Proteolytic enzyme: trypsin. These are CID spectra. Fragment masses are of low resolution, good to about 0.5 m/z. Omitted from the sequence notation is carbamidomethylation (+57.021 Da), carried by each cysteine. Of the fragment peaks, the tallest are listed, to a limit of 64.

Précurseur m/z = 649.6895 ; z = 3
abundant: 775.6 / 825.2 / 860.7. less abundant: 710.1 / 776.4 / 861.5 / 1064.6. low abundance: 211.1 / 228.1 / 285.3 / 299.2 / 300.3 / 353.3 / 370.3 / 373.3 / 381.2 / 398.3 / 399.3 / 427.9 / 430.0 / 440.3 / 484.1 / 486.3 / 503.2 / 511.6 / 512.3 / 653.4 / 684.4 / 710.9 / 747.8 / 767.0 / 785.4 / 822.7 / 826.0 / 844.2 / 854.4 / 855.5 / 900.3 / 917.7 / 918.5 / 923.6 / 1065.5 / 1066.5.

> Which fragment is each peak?
y5 684.4
y7 +GL 854.4
y9 +PI 1064.6
y11++ +QI 653.4
y12++ +I 710.1
y13++ +M 775.6
y14++ +V 825.2
y15++ +A 860.7
y16++ +N 917.7
b2 +LN 228.1
b3 +A 299.2
b4 +V 398.3
b4-NH3 381.2
b5-NH3 512.3
a4 370.3
y7 M+1 855.5
y9 M+1 1065.5

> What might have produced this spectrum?
LNAVMIQIPIGLEDQHR
Confidence in the match: very strong

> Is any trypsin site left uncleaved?
Zero.

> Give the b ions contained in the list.
b2, b3 and b4.

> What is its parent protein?
Elongation factor G 2 (fusA2, Q6MP77, Bdellovibrio bacteriovorus), residues 160 to 176.

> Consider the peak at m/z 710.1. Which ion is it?
m/z 710.1 is assigned as y12++, that is, the last 12 residues (IQIPIGLEDQHR), charge 2+.